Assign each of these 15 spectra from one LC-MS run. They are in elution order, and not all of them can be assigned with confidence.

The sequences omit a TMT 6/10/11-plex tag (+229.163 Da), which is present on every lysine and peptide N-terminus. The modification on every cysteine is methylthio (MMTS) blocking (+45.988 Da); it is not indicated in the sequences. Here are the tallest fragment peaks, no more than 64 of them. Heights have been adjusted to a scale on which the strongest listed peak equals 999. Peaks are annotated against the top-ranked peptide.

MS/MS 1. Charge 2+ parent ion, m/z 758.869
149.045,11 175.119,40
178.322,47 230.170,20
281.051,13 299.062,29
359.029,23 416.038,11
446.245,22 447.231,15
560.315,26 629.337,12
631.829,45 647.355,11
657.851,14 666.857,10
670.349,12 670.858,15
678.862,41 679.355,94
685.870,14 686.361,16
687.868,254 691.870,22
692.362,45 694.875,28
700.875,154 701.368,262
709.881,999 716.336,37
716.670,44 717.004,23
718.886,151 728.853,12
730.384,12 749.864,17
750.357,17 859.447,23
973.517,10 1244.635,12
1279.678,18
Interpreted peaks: y1 +R 175.119, y4 +GSQ 447.231, y5 +L 560.315, b2 +SE 446.245, y6-H3PO4 629.337, y7-H3PO4 730.384, y9-H3PO4 973.517, b6-H3PO4 859.447, b10-H3PO4 1244.635, p-H3PO4 2+ 709.881, p-H2O 2+ 749.864, p-NH3 2+ 750.357, tag ion 230.170
Peptide matches:
#1 SESRTS(+79.97)LGSQR: 60%
#2 SESRT(+79.97)SLGSQR: 25%
#3 SES(+79.97)RTSLGSQR: 10%
Same sequence; the site is what is uncertain.
Measured neutral mass: 1515.723 Da

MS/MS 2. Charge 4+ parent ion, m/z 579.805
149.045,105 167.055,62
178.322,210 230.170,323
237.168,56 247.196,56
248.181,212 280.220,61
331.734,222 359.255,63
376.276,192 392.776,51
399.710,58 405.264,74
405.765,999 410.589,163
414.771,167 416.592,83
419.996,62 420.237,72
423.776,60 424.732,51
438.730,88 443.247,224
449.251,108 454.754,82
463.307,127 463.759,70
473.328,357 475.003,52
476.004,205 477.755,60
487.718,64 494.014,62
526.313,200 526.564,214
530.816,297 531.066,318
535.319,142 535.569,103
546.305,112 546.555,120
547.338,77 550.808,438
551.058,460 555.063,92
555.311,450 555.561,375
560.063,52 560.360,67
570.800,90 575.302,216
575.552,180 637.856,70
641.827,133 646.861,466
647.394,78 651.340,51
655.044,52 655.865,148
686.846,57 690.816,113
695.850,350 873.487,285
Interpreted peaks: y1 +K 376.276, y2 +P 473.328, y2 2+ 237.168, y3 +S 560.360, y4 +S 647.394, y6 +PE 873.487, y10 2+ 695.850, b4 2+ 463.759, y10-H3PO4 2+ 646.861, y10-H2O 2+ 686.846, b4-H3PO4 2+ 414.771, b4-H2O 2+ 454.754, p-H3PO4 4+ 555.311, p-H2O 4+ 575.302, p-NH3 4+ 575.552, tag ion 230.170, p-H3PO4 4+ iso1 555.561
Peptide matches:
#1 KGTT(+79.97)PPRS(+79.97)PESSPK: 85%
#2 KGT(+79.97)TPPRS(+79.97)PESSPK: 5%
Same sequence; the site is what is uncertain.
Chemical formula: C86[13C]12H167N22[15N]3O34P2
Theoretical neutral mass: 2315.1896 Da
Intensity explained: 35%
Measured neutral mass: 2315.191 Da
Stretches of unproven order: K1-T4, P5-S8, P9-E10

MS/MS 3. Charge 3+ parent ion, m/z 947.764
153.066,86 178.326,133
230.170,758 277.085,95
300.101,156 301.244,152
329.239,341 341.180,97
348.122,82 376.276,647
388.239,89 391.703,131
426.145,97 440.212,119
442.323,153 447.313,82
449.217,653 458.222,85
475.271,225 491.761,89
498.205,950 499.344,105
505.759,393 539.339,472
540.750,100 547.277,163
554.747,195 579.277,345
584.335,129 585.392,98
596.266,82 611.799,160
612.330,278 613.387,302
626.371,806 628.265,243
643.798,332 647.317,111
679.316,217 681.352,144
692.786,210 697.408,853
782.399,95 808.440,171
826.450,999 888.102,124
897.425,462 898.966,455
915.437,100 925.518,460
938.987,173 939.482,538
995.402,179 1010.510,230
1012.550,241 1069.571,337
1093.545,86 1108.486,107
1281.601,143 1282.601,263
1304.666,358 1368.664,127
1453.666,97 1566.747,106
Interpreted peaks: y1 +K 376.276, y2 +Y 539.339, y3 +S 626.371, y4 +A 697.408, y5 +E 826.450, y6 +V 925.518, y7 +S 1012.550, y8 +G 1069.571, b2 +AS 388.239, b3 +S 475.271, b4 +H 612.330, b7 +S(+79.97)TD 995.402, b7 2+ 498.205, b8 +L 1108.486, b8 2+ 554.747, y5-H2O 808.440, y15-NH3 2+ 915.437, b5-H3PO4 681.352, b5-H3PO4 2+ 341.180, b6-H3PO4 782.399, b6-H3PO4 2+ 391.703, b7-H3PO4 897.425, b7-H3PO4 2+ 449.217, b8-H3PO4 1010.510, b8-H3PO4 2+ 505.759, a4 584.335, tag ion 230.170
Peptide matches:
#1 ASSHS(+79.97)TDLMEAMAMGSVEASYK: 90%
Chemical formula: C110[13C]8H192N27[15N]2O43PS3
Theoretical neutral mass: 2840.2838 Da
Intensity explained: 61%
Measured neutral mass: 2840.270 Da
Stretches of unproven order: A1-S2, S5-D7, M9-M14

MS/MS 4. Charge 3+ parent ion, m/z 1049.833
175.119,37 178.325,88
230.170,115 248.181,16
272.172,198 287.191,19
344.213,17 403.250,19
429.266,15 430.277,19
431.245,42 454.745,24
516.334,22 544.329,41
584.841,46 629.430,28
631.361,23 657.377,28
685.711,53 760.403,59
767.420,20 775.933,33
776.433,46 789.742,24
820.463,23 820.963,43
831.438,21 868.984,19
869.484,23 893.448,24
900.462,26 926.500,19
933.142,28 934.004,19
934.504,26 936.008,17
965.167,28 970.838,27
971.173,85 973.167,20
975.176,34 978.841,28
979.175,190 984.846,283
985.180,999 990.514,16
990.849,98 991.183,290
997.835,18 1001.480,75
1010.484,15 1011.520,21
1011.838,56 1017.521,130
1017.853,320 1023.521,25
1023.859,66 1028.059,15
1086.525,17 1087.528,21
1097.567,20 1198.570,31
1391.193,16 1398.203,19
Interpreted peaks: y1 +R 175.119, y2 +P 272.172, y3 +K 629.430, b1 +G 287.191, b2 +G 344.213, b3 +S 431.245, b4 +I 544.329, b5 +S 631.361, b6 +E 760.403, b7 +A 831.438, y8-H3PO4 2+ 584.841, y12-H3PO4 2+ 775.933, y14-H3PO4 2+ 868.984, b8-H3PO4 900.462, b10-H3PO4 1086.525, a3 403.250, a4 516.334, tag ion 230.170, y12-H3PO4 2+ iso1 776.433, y14-H3PO4 2+ iso1 869.484, b10-H3PO4 iso1 1087.528
Peptide matches:
#1 GGSISEAS(+79.97)GEESVPLGDRGS(+79.97)QEKPR: 95%
Chemical formula: C118[13C]8H211N35[15N]2O52P2
Theoretical neutral mass: 3146.4688 Da
Intensity explained: 20%
Measured neutral mass: 3146.477 Da
Stretches of unproven order: S8-E22

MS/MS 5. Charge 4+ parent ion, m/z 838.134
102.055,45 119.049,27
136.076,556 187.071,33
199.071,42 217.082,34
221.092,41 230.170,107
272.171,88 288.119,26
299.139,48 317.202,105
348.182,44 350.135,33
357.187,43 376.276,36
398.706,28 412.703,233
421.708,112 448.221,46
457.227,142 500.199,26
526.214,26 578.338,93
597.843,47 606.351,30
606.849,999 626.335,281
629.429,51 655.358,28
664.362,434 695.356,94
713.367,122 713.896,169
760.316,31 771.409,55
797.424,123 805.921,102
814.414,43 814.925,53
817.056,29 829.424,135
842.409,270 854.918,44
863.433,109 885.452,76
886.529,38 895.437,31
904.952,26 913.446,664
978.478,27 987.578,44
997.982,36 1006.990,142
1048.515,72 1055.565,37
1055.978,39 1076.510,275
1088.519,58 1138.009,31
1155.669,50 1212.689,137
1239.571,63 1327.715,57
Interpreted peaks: y2 +PR 272.171, y3 +K 629.429, y5 +QE 886.529, y6 +T 987.578, y8 +PA 1155.669, y8 2+ 578.338, y9 +G 1212.689, y9 2+ 606.849, y10 +D 1327.715, y10 2+ 664.362, y11 2+ +V 713.896, y12 2+ +D 771.409, y17 2+ 1055.978, b1 +S 317.202, b4 +PPD 626.335, b5 +S 713.367, b6 +E 842.409, b7 +A 913.446, b8 +Y 1076.510, b9 +Y 1239.571, y9-H2O 2+ 597.843, y10-H2O 2+ 655.358, y13-H3PO4 2+ 805.921, y14-H3PO4 2+ 863.433, y16-H3PO4 2+ 978.478, y17-H3PO4 2+ 1006.990, y18-H3PO4 2+ 1088.519, b5-H2O 695.356, b7-H2O 895.437, a6 814.414, a7 885.452, a8 1048.515, int GE 187.071, int SE-H2O 199.071, int SE 217.082, int YG 221.092, int SEA 288.119, int YGE 350.135, int PDSEA 500.199, int PPDSE 526.214, immonium E 102.055, immonium Y 136.076, tag ion 230.170
Peptide matches:
#1 SPPDSEAYYGETDS(+79.97)DVDGPATQEKPR: 95%
Chemical formula: C134[13C]8H216N33[15N]2O56P
Theoretical neutral mass: 3348.5077 Da
Intensity explained: 81%
Measured neutral mass: 3348.507 Da
Stretches of unproven order: P2-D4, G10-S14, P19-A20, Q22-E23, P25-R26

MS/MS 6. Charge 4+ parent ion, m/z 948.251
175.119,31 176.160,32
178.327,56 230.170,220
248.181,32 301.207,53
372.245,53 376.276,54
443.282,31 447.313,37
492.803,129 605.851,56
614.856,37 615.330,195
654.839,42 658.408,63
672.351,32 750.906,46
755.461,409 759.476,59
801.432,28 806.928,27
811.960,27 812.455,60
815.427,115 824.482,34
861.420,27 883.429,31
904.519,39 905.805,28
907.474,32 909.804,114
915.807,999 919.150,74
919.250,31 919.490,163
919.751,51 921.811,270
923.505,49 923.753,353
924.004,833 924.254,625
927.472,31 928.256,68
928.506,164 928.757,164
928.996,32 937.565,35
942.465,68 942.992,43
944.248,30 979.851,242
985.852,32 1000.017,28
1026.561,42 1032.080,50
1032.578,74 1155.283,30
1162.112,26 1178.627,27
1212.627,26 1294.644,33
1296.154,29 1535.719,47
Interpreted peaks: y1 +K 376.276, y2 +A 447.313, y4 +PN 658.408, y5 +P 755.461, b1 +A 301.207, b2 +A 372.245, b3 +A 443.282, b5 +GD 615.330, b6 +G 672.351, b9 +PSA 927.472, b12 2+ +SEK 750.906, b13 2+ +E 815.427, b15 2+ +PS 907.474, b16 2+ +A 942.992, b22 3+ 919.150, y6-H3PO4 824.482, y7-H3PO4 937.565, y13-H3PO4 2+ 904.519, y16-H3PO4 2+ 1032.080, p-H3PO4 4+ 923.753, tag ion 230.170, b22 3+ iso1 919.490, p-H3PO4 4+ iso1 924.004, p-H3PO4 4+ iso2 924.254, y16-H3PO4 2+ iso1 1032.578
Peptide matches:
#1 AAAGDGPSASEKEPSAPATEKDLS(+79.97)PPNAK: 98%
Chemical formula: C149[13C]16H270N37[15N]4O57P
Theoretical neutral mass: 3788.9645 Da
Intensity explained: 53%
Measured neutral mass: 3788.975 Da
Stretches of unproven order: G4-D5, P7-A9, S10-K12, P14-S15, P17-D22, L23-S24, P26-N27

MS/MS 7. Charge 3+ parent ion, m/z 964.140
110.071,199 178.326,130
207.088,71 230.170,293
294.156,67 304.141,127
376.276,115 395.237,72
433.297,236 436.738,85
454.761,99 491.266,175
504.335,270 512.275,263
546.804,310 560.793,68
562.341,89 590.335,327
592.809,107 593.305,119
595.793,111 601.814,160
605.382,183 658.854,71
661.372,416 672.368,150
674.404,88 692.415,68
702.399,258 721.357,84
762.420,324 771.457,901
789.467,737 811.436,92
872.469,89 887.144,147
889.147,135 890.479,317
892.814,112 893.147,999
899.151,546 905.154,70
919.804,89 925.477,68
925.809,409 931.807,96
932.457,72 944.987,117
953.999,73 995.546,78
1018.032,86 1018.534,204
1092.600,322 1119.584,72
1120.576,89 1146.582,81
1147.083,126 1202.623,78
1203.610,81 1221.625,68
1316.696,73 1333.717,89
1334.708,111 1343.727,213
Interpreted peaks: y1 +K 376.276, y2 +G 433.297, y3 +A 504.335, y4 +T 605.382, y5 +S 692.415, y6 +P 789.467, y6 2+ 395.237, y9 2+ +PS(+79.97)H 595.793, b3 +SSS 491.266, b4 +V 590.335, b5 +A 661.372, b6 +T 762.420, b7 +Q 890.479, b8 +Q 1018.534, b9 +T 1119.584, b11 +TL 1333.717, y5-H2O 674.404, y6-H2O 771.457, y7-H2O 2+ 454.761, y8-H3PO4 995.546, y9-H3PO4 1092.600, y9-H3PO4 2+ 546.804, b7-H2O 872.469, b10-H2O 1202.623, b10-NH3 1203.610, b11-NH3 1316.696, a4 562.341, immonium H 110.071, tag ion 230.170
Peptide matches:
#1 SSSVATQQTTLS(+79.97)SIPS(+79.97)HPSTAGK: 40%
#2 SSSVATQQTTLSS(+79.97)IPS(+79.97)HPSTAGK: 40%
#3 SSSVATQQTT(+79.97)LSSIPS(+79.97)HPSTAGK: 15%
Same sequence; the site is what is uncertain.
Measured neutral mass: 2889.398 Da

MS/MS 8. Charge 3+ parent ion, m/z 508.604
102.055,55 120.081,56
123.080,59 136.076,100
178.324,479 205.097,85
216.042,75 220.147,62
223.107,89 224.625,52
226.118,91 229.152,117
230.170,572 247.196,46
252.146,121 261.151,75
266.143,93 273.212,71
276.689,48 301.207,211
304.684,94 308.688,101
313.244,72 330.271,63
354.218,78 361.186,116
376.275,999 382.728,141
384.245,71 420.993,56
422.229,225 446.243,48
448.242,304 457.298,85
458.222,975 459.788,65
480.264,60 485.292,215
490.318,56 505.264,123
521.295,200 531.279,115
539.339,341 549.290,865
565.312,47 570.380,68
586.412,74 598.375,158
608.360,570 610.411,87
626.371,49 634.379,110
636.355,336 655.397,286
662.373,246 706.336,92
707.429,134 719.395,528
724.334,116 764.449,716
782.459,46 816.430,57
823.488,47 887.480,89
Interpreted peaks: y1 +K 376.275, y2 +Y 539.339, y3 +S(+79.97) 706.336, b1 +A 301.207, b2 +M(+15.99) 448.242, b3 +T 549.290, b4 +L 662.373, b5 +G 719.395, y3-H3PO4 608.360, y3-H3PO4 2+ 304.684, y4-H3PO4 707.429, y4-H3PO4 2+ 354.218, y5-H3PO4 764.449, y5-H3PO4 2+ 382.728, b2-CH4SO 384.245, b3-CH4SO 485.292, b3-H2O 531.279, b4-CH4SO 598.375, b5-CH4SO 655.397, b7-H3PO4 887.480, a1 273.212, a3 521.295, a4 634.379, immonium Y 136.076, tag ion 230.170
Peptide matches:
#1 AM(+15.99)TLGVS(+79.97)YK: 99%
Chemical formula: C59[13C]8H113N12[15N]2O21PS
Theoretical neutral mass: 1522.7872 Da
Intensity explained: 61%
Measured neutral mass: 1522.790 Da
Stretches of unproven order: none

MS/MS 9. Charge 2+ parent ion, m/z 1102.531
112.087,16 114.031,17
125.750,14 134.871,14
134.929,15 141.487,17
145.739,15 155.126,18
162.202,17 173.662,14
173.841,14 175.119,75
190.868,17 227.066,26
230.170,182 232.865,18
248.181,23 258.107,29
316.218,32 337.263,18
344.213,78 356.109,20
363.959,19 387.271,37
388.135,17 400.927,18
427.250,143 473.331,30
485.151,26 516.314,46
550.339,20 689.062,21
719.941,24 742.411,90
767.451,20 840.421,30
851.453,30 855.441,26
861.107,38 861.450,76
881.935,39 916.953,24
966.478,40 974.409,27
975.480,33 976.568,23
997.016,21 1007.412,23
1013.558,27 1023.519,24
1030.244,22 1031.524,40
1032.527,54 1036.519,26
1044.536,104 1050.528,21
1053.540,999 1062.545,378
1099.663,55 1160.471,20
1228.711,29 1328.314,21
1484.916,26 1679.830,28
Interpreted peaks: y1 +R 175.119, y3 +LV 387.271, y4 +E 516.314, y6 +PE 742.411, y7 +K 1099.663, y7 2+ 550.339, y8 +E 1228.711, y12 1679.830, y12 2+ 840.421, b1 +N 344.213, y13-H3PO4 2+ 881.935, b2-H3PO4 427.250, b7-H3PO4 1007.412, b12-H3PO4 2+ 916.953, b13-H3PO4 2+ 966.478, a1 316.218, p-H3PO4 2+ 1053.540, immonium R-NH3 112.087, tag ion 230.170
Peptide matches:
#1 NT(+79.97)CNSTEKPEELVR: 99%
Chemical formula: C82[13C]8H153N22[15N]2O33PS2
Theoretical neutral mass: 2203.0420 Da
Intensity explained: 57%
Measured neutral mass: 2203.047 Da
Stretches of unproven order: C3-T6, P9-E10, L12-V13

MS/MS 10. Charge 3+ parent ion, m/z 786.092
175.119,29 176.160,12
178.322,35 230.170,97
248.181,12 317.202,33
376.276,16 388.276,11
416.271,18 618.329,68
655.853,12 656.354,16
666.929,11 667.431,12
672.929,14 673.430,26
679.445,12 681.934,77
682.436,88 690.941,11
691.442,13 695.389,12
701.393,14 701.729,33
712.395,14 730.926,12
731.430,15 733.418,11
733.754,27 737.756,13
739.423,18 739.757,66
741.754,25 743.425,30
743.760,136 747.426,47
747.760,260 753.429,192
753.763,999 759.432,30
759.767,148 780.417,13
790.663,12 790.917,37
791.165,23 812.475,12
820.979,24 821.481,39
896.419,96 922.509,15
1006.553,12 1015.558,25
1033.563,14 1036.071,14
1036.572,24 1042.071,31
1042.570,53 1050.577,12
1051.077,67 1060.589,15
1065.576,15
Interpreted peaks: y1 +R 175.119, y3 +FK 679.445, y8 2+ 730.926, b1 +S 317.202, b2 +V 416.271, b4 +SD 618.329, b6 +YD 896.419, b8 2+ +GK 655.853, b9 2+ +L 712.395, y8-H3PO4 2+ 681.934, y10-H3PO4 2+ 820.979, a2 388.276, p-H3PO4 3+ 753.429, p-NH3 3+ 780.417, tag ion 230.170, b8 2+ iso1 656.354, y8-H3PO4 2+ iso1 682.436, y8 2+ iso1 731.430, y10-H3PO4 2+ iso1 821.481
Peptide matches:
#1 SVSDYDGKLSS(+79.97)FKR: 55%
#2 SVSDYDGKLS(+79.97)SFKR: 40%
Same sequence; the site is what is uncertain.
Measured neutral mass: 2355.254 Da

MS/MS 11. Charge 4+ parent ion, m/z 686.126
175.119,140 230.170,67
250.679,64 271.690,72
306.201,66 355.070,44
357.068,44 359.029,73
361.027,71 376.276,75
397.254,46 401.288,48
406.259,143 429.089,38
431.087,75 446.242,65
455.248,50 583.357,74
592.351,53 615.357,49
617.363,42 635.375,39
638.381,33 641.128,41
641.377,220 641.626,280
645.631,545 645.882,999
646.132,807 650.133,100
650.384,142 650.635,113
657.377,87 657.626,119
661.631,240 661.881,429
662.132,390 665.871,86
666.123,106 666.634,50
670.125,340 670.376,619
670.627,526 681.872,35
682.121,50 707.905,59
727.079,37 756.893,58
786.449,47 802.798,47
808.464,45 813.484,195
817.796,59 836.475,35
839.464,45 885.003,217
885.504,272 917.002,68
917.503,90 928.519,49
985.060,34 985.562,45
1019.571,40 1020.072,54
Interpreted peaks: y1 +R 175.119, y3 +LI 401.288, y5 +SE 617.363, y7 +PV 813.484, y10 2+ +LM(+15.99)R 615.357, y15 2+ 917.002, b2 2+ +RR 271.690, b5 2+ +SLS(+79.97) 455.248, b10 2+ 756.893, y10-CH4SO 2+ 583.357, y15-CH4SO 2+ 885.003, b3-H2O 2+ 306.201, b5-H3PO4 2+ 406.259, b5-H2O 2+ 446.242, b10-H3PO4 2+ 707.905, p-H3PO4 4+ 661.631, p-CH4SO 4+ 670.125, p-NH3 4+ 681.872, tag ion 230.170, p-H3PO4 4+ iso1 661.881, p-H3PO4 4+ iso2 662.132, p-CH4SO 4+ iso1 670.376, p-CH4SO 4+ iso2 670.627, p-NH3 4+ iso1 682.121, y15-CH4SO 2+ iso1 885.504, y15 2+ iso1 917.503
Peptide matches:
#1 RRSLS(+79.97)PTYIELM(+15.99)RPVSELIR: 45%
#2 RRS(+79.97)LSPTYIELM(+15.99)RPVSELIR: 40%
Same sequence; the site is what is uncertain.
Measured neutral mass: 2740.475 Da

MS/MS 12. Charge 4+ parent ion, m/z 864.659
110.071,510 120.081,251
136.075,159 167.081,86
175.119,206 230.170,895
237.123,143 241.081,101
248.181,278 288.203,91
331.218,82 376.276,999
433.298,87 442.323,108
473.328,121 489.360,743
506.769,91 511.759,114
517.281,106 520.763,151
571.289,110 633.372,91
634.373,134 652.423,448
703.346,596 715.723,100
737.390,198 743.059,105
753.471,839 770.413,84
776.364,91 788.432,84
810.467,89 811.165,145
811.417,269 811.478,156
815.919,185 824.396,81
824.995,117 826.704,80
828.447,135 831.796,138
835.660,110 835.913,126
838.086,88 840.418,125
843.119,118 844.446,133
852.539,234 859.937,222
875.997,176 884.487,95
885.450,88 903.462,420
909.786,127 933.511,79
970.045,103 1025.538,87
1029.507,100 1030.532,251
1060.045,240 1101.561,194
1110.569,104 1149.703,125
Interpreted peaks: y1 +K 376.276, y2 +L 489.360, y3 +Y 652.423, y4 +T 753.471, y5 +V 852.539, y8 +PSL 1149.703, y13 2+ 811.478, y14 2+ +E 875.997, y15 2+ +D 933.511, b1 +T 331.218, b3 +GE 517.281, b5 +AD 703.346, b7 +LS 903.462, b8 2+ +H 520.763, b9 2+ +T 571.289, y17-H3PO4 2+ 1025.538, b7-H2O 885.450, b8-H2O 2+ 511.759, immonium H 110.071, immonium Y 136.075, tag ion 230.170
Peptide matches:
#1 TGEADLSHTS(+79.97)S(+79.97)DDESRAGTPSLVTYLK: 85%
#2 TGEADLSHT(+79.97)SS(+79.97)DDESRAGTPSLVTYLK: 5%
Same sequence; the site is what is uncertain.
Chemical formula: C134[13C]8H231N35[15N]2O58P2
Theoretical neutral mass: 3454.5948 Da
Intensity explained: 55%
Measured neutral mass: 3454.607 Da
Stretches of unproven order: G2-E3, A4-D5, L6-S7, S10-D12, S15-T19, P20-L22

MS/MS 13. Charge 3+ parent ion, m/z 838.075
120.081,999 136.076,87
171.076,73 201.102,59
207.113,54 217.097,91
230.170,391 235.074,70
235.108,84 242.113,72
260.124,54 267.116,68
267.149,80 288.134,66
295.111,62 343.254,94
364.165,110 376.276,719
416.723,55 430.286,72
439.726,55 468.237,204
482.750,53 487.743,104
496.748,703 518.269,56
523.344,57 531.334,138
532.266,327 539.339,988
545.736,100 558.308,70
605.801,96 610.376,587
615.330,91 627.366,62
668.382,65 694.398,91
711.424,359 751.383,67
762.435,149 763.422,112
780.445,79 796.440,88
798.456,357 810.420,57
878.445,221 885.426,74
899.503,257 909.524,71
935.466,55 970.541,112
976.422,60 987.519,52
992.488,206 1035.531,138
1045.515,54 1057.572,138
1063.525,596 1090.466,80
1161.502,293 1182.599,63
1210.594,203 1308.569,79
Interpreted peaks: y1 +K 376.276, y2 +Y 539.339, y3 +A 610.376, y4 +T 711.424, y5 +S 798.456, y6 +T 899.503, y7 +A 970.541, y8 +S 1057.572, b1 +L 343.254, b2 +S 430.286, b3 +T 531.334, b4 +Y 694.398, b6 +S(+79.97)D 976.422, b8 +GG 1090.466, b9 +A 1161.502, b10 +F 1308.569, y5-H2O 780.445, b5-H3PO4 763.422, b6-H3PO4 878.445, b7-H3PO4 935.466, b8-H3PO4 992.488, b9-H3PO4 1063.525, b10-H3PO4 1210.594, int FS-CO 207.113, int FS-H2O 217.097, int FS 235.108, int SAT-H2O 242.113, int SAT 260.124, immonium F 120.081, immonium Y 136.076, tag ion 230.170
Peptide matches:
#1 LSTYS(+79.97)DGGAFFSATSTAYK: 98%
Chemical formula: C105[13C]8H169N22[15N]2O38P
Theoretical neutral mass: 2511.1976 Da
Intensity explained: 69%
Measured neutral mass: 2511.203 Da
Stretches of unproven order: S5-D6

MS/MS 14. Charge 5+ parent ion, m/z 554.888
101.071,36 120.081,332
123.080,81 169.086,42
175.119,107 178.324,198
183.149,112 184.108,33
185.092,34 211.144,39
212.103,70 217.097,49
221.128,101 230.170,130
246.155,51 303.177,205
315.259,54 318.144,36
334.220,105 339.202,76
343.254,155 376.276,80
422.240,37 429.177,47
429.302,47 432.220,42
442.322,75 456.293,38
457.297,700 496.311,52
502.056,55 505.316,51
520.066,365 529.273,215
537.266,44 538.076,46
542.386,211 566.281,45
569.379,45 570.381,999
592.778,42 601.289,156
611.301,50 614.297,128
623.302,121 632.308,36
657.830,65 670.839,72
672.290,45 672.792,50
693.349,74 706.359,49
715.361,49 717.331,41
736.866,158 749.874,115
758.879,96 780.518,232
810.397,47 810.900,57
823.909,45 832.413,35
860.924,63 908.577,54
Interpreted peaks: y1 +R 175.119, y2 +Q 303.177, y3 +E 432.220, y4 +P 529.273, y10 2+ 672.290, b1 +I 343.254, b2 +N 457.297, b3 +L 570.381, b5 +PI 780.518, b6 +Q 908.577, y9-H3PO4 2+ 566.281, y10-H3PO4 2+ 623.302, y12-H3PO4 2+ 715.361, y13-H3PO4 2+ 758.879, y14-H3PO4 2+ 832.413, a1 315.259, a2 429.302, a3 542.386, int LP-CO 183.149, int LP 211.144, int PIQ 339.202, immonium Q 101.071, immonium F 120.081, tag ion 230.170, y10 2+ iso1 672.792
Peptide matches:
#1 INLPIQTFSALNFRETS(+79.97)PEQR: 85%
#2 INLPIQTFSALNFRET(+79.97)SPEQR: 10%
Same sequence; the site is what is uncertain.
Chemical formula: C117[13C]4H194N32[15N]O39P
Theoretical neutral mass: 2769.4054 Da
Intensity explained: 59%
Measured neutral mass: 2769.404 Da
Stretches of unproven order: P4-I5, T7-L11, N12-S17

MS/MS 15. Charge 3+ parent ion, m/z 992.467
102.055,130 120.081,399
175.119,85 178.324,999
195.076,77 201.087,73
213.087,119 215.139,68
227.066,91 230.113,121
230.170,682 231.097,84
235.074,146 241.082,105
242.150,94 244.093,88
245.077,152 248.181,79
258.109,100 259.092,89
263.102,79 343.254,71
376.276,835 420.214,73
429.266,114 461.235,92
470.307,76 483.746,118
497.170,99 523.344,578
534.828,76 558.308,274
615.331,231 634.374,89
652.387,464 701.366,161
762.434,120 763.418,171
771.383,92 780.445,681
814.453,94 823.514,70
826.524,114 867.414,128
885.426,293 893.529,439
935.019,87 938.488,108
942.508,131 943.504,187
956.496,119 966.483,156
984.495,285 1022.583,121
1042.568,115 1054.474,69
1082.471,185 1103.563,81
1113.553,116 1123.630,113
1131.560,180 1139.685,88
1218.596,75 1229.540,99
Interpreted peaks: y1 +K 376.276, y2 +F 523.344, y3 +E 652.387, y4 +Q 780.445, y5 +I 893.529, b3 +AGA 429.266, b4 +E 558.308, b5 +G 615.331, b9 1082.471, b10 +F 1229.540, y3-H2O 634.374, y4-H2O 762.434, y4-NH3 763.418, b7-H3PO4 771.383, b8-H3PO4 885.426, b9-H3PO4 984.495, b10-H3PO4 1131.560, b11-H3PO4 1218.596, a9 1054.474, int AE 201.087, int QT 230.113, int SM(+15.99) 235.074, int QI 242.150, int DQ 244.093, int QE 258.109, int FD 263.102, int SM(+15.99)FD 497.170, immonium E 102.055, immonium F 120.081, tag ion 230.170
Peptide matches:
#1 AGAEGS(+79.97)SNVFSM(+15.99)FDQTQIQEFK: 50%
#2 AGAEGSS(+79.97)NVFSM(+15.99)FDQTQIQEFK: 45%
Same sequence; the site is what is uncertain.
Measured neutral mass: 2974.379 Da

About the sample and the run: organism=Mus musculus. The sample: strain: C57BL/6J; material: quadriceps muscle; extract: TiO2 phosphopeptide enrichment (acetyl-lysine flow-through); sex: male; mixed groups: young, aged, aged + Corylin, pooled reference. Protein digestion was performed with trypsin. The spectra were recorded on Orbitrap Fusion Lumos.